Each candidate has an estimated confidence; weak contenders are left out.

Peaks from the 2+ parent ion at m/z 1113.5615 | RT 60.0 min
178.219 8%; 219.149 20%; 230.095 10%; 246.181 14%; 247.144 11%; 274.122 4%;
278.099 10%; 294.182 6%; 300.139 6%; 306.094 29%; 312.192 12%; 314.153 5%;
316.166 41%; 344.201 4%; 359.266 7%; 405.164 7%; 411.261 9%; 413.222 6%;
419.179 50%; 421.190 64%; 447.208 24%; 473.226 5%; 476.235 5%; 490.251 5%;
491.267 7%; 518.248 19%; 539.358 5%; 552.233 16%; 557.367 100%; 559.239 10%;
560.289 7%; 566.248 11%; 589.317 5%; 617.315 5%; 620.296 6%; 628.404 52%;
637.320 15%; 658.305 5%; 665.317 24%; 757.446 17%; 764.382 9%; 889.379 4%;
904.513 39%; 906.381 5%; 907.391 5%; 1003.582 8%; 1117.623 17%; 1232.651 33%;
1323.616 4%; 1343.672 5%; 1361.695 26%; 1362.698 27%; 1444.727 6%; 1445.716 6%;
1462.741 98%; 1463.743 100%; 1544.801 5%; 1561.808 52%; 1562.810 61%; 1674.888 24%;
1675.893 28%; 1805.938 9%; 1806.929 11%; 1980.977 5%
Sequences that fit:
1. FVC(+71.04)MLVTEDNVFEAPTIVK (fairly high, 90%)
PTMs: propionamide on C3
Chemical formula: C101H160N22O30S2
Share of listed intensity explained: 84%
Fragment ions: y(13) iso1 (1463.743) | y(5) (557.367) | y(13) (1462.741) | b(3) (421.190) | y(14) iso1 (1562.810) | y(14) (1561.808) | y(6) (628.404) | internal-C(+71.04)ML (419.179) | y(8) (904.513) | y(11) (1232.651) | internal-C(+71.04)M (306.094) | y(15) iso1 (1675.893) | y(12) iso1 (1362.698) | y(12) (1361.695) | y(15) (1674.888) | b(5) (665.317) | a(2) (219.149) | internal-VC(+71.04)ML (518.248) | y(7) (757.446) | y(10) (1117.623) | b(4) (552.233) | a(5) (637.320) | y(2) (246.181) | internal-PTI (312.192) | b(2) (247.144) | y(16) iso1 (1806.929) | internal-C(+71.04)M-CO (278.099) | internal-PTIV (411.261) | y(16) (1805.938) | b(6) (764.382) | y(9) (1003.582) | internal-VC(+71.04)M (405.164) | y(3) (359.266) | y(13)-NH3 (1445.716) | y(13)-H2O (1444.727) | internal-PTI-H2O (294.182) | y(5)-H2O (539.358) | y(12)-H2O (1343.672) | internal-MLV (344.201) | internal-VC(+71.04) (274.122)

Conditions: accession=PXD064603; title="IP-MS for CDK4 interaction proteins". The sample comes from Homo sapiens. HEK-293T cells transfected with Flag-CDK4 or Flag empty vector for 48 h, NP-40 lysis, Flag M2-agarose immunoprecipitation, SDS-PAGE, in-gel digestion; Orbitrap Fusion Lumos LC-MS/MS. Conditions of this sample: strain: HEK-293T; material: cells; genotype: Flag-CDK4 overexpression; treatment: anti-Flag immunoprecipitation; time: 48 h after transfection; extract: Flag M2-agarose pull-down, SDS-PAGE. Digestion was done with trypsin. The mass spectrometer used was Orbitrap Fusion Lumos, with HCD as the fragmentation method.